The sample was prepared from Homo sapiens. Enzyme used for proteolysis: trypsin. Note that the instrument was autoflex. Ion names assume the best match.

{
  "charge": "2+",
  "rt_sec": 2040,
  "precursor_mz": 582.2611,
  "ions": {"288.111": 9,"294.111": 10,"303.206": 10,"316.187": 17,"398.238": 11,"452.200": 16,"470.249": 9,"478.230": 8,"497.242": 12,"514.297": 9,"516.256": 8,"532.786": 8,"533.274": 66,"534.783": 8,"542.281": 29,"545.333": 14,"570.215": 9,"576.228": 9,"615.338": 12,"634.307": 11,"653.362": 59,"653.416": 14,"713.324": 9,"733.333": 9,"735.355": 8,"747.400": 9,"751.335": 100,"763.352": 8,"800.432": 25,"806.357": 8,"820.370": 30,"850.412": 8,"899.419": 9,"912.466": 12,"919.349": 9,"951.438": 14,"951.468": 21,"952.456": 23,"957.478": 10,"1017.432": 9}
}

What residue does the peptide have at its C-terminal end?
The residue is lysine (K).

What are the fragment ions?
y3 +GVK = 303.206 | y5 +LE = 545.333 | b3 +HQW = 452.200 | b8 = 1017.432 | y7-H3PO4 = 800.432 | b5-H3PO4 = 634.307 | b6-H3PO4 = 763.352 | b7-H3PO4 = 820.370 | precursor-H3PO4^2 = 533.274

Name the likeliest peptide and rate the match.
* HQWS(+79.97)LEGVK (0.99)